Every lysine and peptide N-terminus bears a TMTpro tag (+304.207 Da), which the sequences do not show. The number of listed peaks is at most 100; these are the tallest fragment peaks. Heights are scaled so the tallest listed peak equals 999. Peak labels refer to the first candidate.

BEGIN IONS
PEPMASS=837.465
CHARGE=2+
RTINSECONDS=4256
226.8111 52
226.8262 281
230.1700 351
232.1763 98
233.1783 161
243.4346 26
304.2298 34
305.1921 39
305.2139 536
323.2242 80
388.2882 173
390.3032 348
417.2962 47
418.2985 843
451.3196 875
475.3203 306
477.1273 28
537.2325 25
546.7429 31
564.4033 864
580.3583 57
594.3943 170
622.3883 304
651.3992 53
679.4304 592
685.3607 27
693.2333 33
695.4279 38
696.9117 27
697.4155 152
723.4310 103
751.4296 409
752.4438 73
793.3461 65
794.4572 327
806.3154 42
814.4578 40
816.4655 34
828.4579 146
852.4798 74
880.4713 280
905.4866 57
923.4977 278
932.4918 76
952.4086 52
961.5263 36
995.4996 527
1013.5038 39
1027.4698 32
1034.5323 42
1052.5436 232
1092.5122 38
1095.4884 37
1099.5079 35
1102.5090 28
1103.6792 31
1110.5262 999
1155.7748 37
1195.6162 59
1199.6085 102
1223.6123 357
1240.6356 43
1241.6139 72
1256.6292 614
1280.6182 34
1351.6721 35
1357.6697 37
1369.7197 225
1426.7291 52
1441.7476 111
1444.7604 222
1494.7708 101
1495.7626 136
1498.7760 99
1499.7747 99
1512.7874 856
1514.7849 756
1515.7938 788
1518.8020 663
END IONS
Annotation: {"305.2139": "tag ion", "390.3032": "a1", "418.2985": "b1", "451.3196": "y1", "475.3203": "b2", "564.4033": "y2", "594.3943": "a3", "622.3883": "b3", "679.4304": "y3", "723.4310": "a4", "751.4296": "b4", "794.4572": "y4", "828.4579": "prec-H2O++", "852.4798": "a5", "880.4713": "b5", "905.4866": "y5-H2O", "923.4977": "y5", "995.4996": "b6", "1034.5323": "y6-H2O", "1052.5436": "y6", "1092.5122": "b7-H2O", "1110.5262": "b7", "1195.6162": "a8", "1199.6085": "y7", "1223.6123": "b8", "1256.6292": "y8"}
Likeliest peptide: LGFEEDDLK, probability 99%
Modifications: only the fixed ones
Elemental formula: C63[13C]14H122N12[15N]4O24
Monoisotopic mass: 1672.9169 Da
Matched intensity: 58%
Bonds covered: 8 of 8

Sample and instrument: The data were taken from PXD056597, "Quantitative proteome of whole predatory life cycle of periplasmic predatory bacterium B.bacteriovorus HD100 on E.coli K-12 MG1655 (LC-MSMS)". Sampled organism(s): Bdellovibrio bacteriovorus HD100. The sample: strain: HD100 and K-12 MG1655; material: cell pellet; genotype: wild type; medium: Ca/HEPES buffer. Protease for the digest: trypsin. Mass spectrometer used: Orbitrap Fusion Lumos.